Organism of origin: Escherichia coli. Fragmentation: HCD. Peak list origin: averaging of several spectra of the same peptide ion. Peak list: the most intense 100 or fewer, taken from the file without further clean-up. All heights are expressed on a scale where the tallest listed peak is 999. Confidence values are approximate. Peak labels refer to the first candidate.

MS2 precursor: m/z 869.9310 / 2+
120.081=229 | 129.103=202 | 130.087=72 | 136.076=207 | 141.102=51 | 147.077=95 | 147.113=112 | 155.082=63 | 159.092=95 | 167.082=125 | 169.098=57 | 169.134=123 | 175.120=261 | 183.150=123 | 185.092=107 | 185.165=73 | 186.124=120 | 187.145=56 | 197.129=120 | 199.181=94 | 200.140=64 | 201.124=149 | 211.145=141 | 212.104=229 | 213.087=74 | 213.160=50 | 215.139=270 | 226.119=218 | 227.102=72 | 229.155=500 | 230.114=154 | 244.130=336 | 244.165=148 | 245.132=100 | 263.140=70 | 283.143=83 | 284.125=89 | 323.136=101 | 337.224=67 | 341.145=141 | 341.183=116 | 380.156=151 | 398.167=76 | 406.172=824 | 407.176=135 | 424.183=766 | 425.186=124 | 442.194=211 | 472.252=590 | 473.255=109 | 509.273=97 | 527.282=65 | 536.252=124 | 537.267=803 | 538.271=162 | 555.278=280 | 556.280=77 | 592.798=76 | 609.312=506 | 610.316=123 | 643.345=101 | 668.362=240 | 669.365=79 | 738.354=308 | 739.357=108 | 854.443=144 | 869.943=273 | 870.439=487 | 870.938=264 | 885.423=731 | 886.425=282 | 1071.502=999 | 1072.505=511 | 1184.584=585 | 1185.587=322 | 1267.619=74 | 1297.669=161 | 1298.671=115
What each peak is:
- 120.081: immonium F
- 141.102: int PA-CO
- 159.092: immonium W
- 169.098: int PA
- 175.120: y1
- 187.145: int TL-CO
- 197.129: int TL-H2O
- 212.104: a3
- 215.139: int TL
- 230.114: int GAT
- 323.136: b4-H2O
- 341.145: b4
- 424.183: b5-H2O
- 425.186: b5-H2O M+1
- 442.194: b5
- 472.252: y4
- 473.255: y4 M+1
- 527.282: a6
- 536.252: y8++
- 537.267: b6-H2O
- 538.271: b6-H2O M+1
- 555.278: b6
- 556.280: b6 M+1
- 592.798: y9++
- 609.312: y5
- 610.316: y5 M+1
- 668.362: b7
- 669.365: b7 M+1
- 738.354: y6
- 739.357: y6 M+1
- 854.443: b8
- 869.943: precursor++
- 870.439: precursor++ M+1
- 870.938: precursor++ M+2
- 885.423: y7
- 886.425: y7 M+1
- 1071.502: y8
- 1072.505: y8 M+1
- 1184.584: y9
- 1185.587: y9 M+1
- 1267.619: b11
- 1297.669: y10
- 1298.671: y10 M+1
Interpretation: E[Glu->pyro-Glu]GATTLLWFEHPAER (confident, 99%)
Mods: cyclisation to pyroglutamate on E1 | Elemental formula: C80H115N21O23 | Intensity explained: 69% | From protein: tRNA-modifying protein YgfZ (ygfZ, P0ADE8) | Position in protein: 146-160